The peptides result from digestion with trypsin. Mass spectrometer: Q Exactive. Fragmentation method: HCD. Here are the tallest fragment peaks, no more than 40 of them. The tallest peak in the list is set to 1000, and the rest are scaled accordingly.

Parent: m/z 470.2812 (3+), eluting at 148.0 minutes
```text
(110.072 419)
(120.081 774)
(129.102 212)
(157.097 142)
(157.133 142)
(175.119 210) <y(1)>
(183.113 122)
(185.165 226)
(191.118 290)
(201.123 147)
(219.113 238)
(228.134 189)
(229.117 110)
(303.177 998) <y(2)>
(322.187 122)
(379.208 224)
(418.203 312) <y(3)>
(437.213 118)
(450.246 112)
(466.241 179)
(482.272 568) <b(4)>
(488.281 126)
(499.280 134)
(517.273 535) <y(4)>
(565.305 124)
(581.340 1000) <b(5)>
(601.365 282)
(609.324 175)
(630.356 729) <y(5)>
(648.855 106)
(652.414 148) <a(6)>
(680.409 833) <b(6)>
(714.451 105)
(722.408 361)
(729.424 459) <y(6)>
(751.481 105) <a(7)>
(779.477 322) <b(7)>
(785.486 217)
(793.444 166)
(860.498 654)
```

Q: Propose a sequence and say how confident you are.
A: RLPDVVVLVDQR
Estimated probability: 99%

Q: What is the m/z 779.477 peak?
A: m/z 779.477 is labelled b(7), which refers to the first 7 residues (RLPDVVV), charge 1+.

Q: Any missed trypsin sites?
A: Yes; the enzyme missed 1, after R1.